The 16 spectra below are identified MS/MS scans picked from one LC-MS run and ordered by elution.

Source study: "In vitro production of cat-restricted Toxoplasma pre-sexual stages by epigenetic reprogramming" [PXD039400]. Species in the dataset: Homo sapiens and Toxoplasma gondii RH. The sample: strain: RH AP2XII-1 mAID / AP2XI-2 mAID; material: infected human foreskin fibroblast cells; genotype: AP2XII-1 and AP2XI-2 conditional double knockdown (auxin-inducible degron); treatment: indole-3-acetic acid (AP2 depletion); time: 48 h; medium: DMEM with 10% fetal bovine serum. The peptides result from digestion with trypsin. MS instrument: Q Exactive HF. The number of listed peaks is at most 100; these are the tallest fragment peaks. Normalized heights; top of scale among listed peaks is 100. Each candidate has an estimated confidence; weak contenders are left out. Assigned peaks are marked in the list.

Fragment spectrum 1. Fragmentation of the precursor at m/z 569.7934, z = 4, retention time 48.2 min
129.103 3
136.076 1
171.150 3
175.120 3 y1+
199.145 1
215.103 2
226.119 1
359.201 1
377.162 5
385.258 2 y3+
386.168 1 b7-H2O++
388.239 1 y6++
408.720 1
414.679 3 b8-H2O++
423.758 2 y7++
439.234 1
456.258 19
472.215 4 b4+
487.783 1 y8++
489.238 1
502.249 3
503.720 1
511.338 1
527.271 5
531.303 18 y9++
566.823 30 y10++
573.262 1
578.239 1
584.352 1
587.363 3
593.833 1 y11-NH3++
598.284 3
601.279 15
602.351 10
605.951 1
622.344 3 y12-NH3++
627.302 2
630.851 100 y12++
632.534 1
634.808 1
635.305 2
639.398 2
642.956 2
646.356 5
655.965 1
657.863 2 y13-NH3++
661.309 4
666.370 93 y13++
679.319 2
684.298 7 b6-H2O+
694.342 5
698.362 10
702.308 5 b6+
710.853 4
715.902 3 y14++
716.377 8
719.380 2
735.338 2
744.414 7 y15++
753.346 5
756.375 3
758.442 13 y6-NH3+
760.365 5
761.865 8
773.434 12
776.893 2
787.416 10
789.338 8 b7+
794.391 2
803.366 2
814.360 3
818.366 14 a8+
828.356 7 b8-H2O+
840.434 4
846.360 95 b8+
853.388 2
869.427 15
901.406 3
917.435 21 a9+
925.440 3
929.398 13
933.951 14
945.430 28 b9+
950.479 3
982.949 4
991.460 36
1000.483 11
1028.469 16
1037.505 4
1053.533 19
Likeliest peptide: RGEEETSGVAGAASQAPHRPLR
Est. probability: 99%
Modifications: none | Protein match: Conserved oligomeric Golgi complex subunit 7 (TGVEG_242030, A0A125YRU6) | Position in protein: 515-536 | Observed mass: 2275.144 Da | Order taken from the database: R1-E4, E5-T6, G11-A12, P17-R19, P20-L21

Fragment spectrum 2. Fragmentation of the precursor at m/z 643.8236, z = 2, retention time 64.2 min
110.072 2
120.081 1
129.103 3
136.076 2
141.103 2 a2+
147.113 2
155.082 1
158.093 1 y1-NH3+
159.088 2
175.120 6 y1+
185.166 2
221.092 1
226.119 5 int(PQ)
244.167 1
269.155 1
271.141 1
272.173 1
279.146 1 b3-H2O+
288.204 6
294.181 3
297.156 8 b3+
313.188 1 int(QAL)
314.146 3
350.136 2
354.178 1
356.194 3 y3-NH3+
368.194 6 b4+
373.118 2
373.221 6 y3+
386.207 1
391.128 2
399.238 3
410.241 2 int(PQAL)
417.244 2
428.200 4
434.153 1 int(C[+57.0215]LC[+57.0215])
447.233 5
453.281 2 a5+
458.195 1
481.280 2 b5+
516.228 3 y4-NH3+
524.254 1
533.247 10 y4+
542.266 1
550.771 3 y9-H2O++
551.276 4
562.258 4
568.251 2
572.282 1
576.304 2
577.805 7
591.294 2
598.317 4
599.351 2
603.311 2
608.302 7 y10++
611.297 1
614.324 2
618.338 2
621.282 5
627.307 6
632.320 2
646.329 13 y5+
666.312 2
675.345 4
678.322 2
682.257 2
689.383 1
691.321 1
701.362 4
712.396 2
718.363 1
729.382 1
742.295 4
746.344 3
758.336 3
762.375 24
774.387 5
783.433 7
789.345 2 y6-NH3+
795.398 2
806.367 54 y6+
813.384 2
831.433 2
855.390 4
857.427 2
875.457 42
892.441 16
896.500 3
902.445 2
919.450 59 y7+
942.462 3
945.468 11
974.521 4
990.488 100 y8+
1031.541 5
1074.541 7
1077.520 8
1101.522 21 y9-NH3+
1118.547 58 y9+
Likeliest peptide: APQALC[+57.0215]LC[+57.0215]PTR
Est. probability: 99%
Modifications: carbamidomethylation on C6 and carbamidomethylation on C8 | Protein match: RNA helicase (BN1205_051370, B6KQ13) | Position in protein: 193-203 | Observed mass: 1285.633 Da | Order taken from the database: P9-T10

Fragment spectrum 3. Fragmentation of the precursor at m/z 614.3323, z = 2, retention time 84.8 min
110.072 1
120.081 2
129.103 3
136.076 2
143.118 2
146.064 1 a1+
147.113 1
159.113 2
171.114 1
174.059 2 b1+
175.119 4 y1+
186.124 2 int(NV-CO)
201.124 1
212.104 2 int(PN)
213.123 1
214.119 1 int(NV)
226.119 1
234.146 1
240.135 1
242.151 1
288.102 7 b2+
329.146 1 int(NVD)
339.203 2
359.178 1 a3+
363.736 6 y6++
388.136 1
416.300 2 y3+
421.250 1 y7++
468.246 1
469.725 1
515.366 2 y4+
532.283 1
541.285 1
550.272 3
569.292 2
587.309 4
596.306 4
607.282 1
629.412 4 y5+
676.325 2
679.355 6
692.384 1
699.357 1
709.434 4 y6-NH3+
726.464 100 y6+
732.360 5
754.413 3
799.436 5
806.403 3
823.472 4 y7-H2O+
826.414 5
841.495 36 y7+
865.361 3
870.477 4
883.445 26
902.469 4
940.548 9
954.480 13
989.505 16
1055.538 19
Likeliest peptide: [+42.0106]-MNVDPNVLKR
Est. probability: 99%
Modifications: acetylation on the N-terminus | Protein match: Prohibitin (BN1205_022550, B9PGD2) | Position in protein: 1-10 | Observed mass: 1226.650 Da | Order taken from the database: L8-K9

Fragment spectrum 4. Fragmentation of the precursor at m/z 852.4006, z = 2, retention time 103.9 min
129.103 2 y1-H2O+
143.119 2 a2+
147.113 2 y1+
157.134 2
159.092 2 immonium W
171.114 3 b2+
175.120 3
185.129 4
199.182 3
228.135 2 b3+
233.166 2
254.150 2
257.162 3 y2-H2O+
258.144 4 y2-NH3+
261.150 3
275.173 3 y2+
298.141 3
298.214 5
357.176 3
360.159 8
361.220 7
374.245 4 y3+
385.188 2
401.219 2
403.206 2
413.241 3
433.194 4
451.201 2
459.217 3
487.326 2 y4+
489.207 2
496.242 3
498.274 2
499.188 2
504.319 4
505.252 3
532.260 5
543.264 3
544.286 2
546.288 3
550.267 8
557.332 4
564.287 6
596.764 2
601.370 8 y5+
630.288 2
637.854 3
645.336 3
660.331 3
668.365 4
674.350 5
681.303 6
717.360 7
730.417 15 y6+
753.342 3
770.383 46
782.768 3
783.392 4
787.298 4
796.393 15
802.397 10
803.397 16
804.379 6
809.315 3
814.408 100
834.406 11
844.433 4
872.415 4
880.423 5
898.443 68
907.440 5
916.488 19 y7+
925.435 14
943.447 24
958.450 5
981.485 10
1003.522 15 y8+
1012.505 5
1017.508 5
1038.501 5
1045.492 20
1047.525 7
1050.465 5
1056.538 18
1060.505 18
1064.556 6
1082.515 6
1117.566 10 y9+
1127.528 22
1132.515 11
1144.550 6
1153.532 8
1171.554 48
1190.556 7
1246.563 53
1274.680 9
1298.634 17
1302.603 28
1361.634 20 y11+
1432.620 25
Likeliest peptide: VAGDDENSWENLVQK
Est. probability: 90%
Modifications: none | Observed mass: 1702.787 Da | Order taken from the database: V1-A2, D5-E6

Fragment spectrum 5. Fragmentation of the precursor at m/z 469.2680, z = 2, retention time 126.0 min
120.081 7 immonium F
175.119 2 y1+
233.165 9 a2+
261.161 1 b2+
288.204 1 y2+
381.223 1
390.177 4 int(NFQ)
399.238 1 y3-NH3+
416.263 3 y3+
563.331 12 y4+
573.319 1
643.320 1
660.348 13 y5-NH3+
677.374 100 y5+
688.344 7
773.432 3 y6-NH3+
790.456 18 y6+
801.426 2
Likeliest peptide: FINFQLR
Est. probability: 99%
Modifications: none | Protein match: Translocating chain-associated membrane protein 1 (TRAM1, Q15629) | Position in protein: 315-321 | Observed mass: 936.521 Da | Order taken from the database: none

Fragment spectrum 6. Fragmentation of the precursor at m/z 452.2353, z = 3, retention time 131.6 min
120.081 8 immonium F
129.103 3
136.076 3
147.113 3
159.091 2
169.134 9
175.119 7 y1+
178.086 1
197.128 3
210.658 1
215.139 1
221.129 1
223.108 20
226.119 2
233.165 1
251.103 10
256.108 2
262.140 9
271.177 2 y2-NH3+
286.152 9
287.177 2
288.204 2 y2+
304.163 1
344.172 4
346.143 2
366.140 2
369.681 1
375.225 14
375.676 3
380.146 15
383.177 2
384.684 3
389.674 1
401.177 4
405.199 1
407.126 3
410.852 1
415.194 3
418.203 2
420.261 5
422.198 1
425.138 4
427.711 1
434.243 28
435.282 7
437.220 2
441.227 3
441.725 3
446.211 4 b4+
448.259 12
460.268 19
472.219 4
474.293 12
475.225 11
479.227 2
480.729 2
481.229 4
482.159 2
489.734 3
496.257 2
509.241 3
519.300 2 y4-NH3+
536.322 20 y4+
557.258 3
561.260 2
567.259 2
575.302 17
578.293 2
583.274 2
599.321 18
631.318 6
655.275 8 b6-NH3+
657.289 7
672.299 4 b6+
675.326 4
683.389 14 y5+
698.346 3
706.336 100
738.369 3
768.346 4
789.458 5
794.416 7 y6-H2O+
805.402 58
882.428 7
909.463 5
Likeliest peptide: MKDAPEFTFLR
Est. probability: 90%
Modifications: none | Protein match: Protein kinase (BN1205_058800, V4Z6L1) | Position in protein: 696-706 | Observed mass: 1353.684 Da | Order taken from the database: M1-A4, P5-E6, T8-F9

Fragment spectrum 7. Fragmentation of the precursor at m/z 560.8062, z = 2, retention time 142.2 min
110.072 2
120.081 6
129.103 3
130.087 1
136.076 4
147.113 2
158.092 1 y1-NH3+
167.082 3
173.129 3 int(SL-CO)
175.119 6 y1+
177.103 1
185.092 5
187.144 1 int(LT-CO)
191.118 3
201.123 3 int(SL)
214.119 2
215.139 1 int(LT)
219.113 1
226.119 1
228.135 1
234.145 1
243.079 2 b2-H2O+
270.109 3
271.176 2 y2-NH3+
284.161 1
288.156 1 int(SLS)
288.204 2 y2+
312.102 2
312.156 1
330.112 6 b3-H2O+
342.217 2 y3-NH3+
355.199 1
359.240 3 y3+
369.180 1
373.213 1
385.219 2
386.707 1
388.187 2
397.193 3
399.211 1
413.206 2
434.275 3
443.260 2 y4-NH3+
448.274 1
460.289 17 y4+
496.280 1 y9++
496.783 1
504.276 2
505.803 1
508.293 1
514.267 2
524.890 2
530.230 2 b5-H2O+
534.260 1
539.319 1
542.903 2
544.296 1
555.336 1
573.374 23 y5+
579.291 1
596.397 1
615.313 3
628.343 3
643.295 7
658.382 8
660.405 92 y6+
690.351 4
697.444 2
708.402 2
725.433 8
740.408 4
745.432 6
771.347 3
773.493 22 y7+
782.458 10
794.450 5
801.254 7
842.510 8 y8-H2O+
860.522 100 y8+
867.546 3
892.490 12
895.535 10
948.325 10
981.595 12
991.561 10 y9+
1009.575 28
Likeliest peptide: EMSLSLTALR
Est. probability: 99%
Modifications: none | Observed mass: 1119.598 Da | Order taken from the database: none

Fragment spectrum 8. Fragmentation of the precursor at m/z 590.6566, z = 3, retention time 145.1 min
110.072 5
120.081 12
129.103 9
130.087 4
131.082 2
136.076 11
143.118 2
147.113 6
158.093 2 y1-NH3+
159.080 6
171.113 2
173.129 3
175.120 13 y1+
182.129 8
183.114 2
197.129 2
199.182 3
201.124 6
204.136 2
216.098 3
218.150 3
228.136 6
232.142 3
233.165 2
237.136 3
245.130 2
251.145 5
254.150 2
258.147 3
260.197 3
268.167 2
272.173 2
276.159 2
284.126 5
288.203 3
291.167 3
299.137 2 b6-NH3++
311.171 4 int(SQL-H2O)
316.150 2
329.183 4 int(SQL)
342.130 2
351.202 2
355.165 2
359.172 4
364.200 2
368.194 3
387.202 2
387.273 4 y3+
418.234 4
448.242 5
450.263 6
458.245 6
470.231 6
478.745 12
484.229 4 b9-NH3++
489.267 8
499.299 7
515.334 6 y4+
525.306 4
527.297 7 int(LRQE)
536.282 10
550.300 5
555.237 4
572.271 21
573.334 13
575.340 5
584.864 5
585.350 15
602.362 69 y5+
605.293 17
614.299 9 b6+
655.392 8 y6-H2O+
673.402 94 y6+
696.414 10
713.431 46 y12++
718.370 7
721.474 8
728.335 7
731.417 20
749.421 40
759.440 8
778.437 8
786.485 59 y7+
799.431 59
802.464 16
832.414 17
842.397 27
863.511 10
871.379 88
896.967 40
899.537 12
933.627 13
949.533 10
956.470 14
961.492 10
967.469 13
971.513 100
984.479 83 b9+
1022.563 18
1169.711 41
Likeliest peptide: GGDDLRQELLASQLVR
Est. probability: 99%
Modifications: none | Observed mass: 1768.948 Da | Order taken from the database: G1-D4, L5-R6, Q7-L9, L14-V15

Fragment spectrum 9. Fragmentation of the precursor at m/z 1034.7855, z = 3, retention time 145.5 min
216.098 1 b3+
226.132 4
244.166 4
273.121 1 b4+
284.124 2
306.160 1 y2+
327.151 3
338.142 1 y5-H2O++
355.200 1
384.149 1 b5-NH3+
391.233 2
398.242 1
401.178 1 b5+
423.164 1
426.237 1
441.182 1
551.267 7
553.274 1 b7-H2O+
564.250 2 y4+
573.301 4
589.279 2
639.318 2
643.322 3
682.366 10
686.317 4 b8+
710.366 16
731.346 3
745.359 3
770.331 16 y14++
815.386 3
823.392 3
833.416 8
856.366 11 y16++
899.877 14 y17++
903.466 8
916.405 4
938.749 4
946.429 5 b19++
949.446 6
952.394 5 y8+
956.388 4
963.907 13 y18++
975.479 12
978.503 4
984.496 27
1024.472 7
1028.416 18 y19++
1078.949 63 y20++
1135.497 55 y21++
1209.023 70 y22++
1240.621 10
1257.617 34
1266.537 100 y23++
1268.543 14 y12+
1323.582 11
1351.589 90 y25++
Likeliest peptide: SGAGQGLDFLTEQSGDRDGTASGAMEEEMR
Est. probability: 99%
Modifications: none | Protein match: Uncharacterized protein (BN1205_103330, B9QJI2) | Position in protein: 1311-1340 | Observed mass: 3101.335 Da | Order taken from the database: S1-A3, G6-L7, G15-D16, R17-D18, T20-S22, G23-E26, M29-R30

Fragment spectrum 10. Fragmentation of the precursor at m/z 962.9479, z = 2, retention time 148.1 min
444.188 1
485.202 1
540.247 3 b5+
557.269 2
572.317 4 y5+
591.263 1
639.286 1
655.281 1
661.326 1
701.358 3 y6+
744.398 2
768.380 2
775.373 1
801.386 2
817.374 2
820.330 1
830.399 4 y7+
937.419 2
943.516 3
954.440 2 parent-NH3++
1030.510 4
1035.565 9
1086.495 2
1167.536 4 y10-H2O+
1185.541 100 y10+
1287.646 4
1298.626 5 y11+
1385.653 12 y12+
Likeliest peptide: GSFTFSIPEEEEPNVSR
Est. probability: 90%
Modifications: none | Observed mass: 1923.881 Da | Order taken from the database: G1-F5, P8-E10, P13-R17

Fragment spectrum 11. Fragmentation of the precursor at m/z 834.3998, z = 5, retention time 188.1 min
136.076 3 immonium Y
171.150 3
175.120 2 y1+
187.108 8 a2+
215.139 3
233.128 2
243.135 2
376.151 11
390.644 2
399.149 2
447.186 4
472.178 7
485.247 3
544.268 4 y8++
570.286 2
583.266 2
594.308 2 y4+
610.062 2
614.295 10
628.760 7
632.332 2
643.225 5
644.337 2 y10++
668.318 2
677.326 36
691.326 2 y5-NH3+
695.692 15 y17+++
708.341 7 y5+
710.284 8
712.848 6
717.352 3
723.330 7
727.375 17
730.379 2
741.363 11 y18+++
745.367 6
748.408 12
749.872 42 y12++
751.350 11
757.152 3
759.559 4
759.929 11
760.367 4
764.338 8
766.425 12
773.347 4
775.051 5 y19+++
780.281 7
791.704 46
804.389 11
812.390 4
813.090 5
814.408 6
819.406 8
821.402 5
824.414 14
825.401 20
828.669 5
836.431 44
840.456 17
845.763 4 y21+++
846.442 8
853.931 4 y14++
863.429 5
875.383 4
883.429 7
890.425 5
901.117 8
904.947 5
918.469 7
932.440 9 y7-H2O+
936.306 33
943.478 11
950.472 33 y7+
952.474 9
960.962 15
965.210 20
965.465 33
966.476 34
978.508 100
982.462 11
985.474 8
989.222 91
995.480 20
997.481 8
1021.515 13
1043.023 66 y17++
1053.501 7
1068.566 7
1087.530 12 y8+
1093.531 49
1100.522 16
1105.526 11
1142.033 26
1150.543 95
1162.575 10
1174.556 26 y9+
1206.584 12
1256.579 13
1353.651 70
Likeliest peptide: DVPDADEDHYLAEYVLTHHQLAHPNISHLENYQQR
Est. probability: 90%
Modifications: none | Protein match: DNA replication licensing factor MCM2 (BN1205_030920, A0A125YWU4) | Position in protein: 778-812 | Observed mass: 4166.963 Da | Order taken from the database: D1-Y14, V15-L16, H19-L21, A22-H23, P24-N25, L29-E30, Y32-Q34
Probable second peptide in the scan: VVTNYNSAHDQNSNLLIEYFR [z=3] - y3+ 485.247, y4+ 614.295, y5+ 727.375, y6+ 840.456

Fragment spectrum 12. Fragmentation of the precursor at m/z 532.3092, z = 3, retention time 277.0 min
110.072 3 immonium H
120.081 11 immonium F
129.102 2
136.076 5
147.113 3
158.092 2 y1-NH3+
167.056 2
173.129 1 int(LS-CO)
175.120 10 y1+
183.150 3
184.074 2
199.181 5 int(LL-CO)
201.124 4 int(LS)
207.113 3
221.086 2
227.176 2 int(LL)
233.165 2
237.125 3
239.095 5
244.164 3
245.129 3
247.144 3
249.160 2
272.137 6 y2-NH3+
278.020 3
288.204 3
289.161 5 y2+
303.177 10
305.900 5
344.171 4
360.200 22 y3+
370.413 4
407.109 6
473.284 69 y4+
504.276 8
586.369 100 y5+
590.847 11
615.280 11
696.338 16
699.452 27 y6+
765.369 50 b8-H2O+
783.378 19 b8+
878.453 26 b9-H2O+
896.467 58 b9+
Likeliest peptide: SPGHGFLSLLLLANR
Est. probability: 99%
Modifications: none | Protein match: WD domain, G-beta repeat-containing protein (BN1205_068880, B9Q8D6) | Position in protein: 1249-1263 | Observed mass: 1593.906 Da | Order taken from the database: S1-S8

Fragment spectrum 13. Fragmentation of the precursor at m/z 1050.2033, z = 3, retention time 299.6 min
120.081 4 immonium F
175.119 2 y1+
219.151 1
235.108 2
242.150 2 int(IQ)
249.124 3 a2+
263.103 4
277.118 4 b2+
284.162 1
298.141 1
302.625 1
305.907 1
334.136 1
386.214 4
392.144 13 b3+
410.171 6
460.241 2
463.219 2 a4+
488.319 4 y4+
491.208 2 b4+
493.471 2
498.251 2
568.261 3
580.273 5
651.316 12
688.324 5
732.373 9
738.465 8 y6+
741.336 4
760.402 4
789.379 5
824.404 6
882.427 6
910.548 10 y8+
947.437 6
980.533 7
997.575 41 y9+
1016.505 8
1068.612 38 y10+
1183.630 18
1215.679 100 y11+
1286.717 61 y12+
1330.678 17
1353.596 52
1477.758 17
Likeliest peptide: FEDVTNFGVTHM[+15.9949]IQNLAFASTAHLSLLR
Est. probability: 90%
Modifications: oxidation on M12 | Protein match: Mitochondrial-processing peptidase alpha subunit, putative (BN1205_046660, B9PUJ6) | Position in protein: 164-191 | Observed mass: 3147.588 Da | Order taken from the database: F1-E2, T5-L16, T21-A22, H23-L24, S25-L27

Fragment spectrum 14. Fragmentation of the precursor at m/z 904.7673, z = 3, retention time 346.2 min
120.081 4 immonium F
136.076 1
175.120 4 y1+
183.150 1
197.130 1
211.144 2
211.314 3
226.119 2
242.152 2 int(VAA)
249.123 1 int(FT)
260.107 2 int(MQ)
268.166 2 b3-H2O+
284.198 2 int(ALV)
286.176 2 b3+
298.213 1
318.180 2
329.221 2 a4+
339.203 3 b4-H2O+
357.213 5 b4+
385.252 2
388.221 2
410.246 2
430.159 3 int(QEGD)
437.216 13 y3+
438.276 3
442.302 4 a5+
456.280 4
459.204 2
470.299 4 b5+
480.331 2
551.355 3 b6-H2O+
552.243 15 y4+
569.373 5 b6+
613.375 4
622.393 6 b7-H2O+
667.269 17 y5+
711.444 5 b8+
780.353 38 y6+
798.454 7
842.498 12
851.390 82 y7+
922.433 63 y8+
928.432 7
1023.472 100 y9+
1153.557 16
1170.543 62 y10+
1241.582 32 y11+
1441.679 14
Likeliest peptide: LATALVAAMQEGDAEAFTAALDDFDR
Est. probability: 99%
Modifications: none | Protein match: Alpha-soluble NSF attachment protein, putative (BN1205_071080, B9PQH9) | Position in protein: 264-289 | Observed mass: 2711.280 Da | Order taken from the database: L1-T3, M9-E15, F24-D25

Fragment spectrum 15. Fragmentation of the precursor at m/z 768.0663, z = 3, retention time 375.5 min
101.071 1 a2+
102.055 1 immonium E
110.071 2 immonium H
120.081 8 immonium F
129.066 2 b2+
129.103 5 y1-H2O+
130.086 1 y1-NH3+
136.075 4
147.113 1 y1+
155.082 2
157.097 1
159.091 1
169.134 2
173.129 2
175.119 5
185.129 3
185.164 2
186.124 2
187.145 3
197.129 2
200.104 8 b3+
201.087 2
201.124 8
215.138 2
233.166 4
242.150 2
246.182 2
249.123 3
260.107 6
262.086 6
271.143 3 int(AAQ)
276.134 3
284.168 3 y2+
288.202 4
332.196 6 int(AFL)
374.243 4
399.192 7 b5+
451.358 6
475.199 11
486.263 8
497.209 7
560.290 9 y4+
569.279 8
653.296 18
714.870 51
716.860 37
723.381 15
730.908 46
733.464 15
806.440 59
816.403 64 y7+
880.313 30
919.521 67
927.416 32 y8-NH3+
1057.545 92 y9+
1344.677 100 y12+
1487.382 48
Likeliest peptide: GAAQAFLAEVSSLLQGAQFEHK
Est. probability: 90%
Modifications: none | Observed mass: 2301.177 Da | Order taken from the database: G1-A2, Q4-A5, F6-V10, S11-L13, L14-Q15, G16-Q18, F19-E20

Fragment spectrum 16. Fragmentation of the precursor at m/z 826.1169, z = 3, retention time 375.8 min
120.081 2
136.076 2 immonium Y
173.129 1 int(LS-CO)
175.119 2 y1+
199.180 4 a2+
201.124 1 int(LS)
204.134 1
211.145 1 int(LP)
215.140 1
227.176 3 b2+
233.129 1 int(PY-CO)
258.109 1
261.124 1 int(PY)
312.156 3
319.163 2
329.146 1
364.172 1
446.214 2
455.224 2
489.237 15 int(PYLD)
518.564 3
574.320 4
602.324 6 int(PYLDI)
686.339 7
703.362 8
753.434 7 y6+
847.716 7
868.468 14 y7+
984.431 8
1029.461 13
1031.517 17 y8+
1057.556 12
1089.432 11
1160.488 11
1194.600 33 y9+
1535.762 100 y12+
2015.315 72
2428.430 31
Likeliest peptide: LILPYLDIPLMYYDLSIQHR
Est. probability: 90%
Modifications: none | Protein match: isocitrate dehydrogenase (NADP(+)) (BN1205_086250, A0A0F7UZR3) | Position in protein: 208-227 | Observed mass: 2475.329 Da | Order taken from the database: L3-I8, P9-M11, L15-H19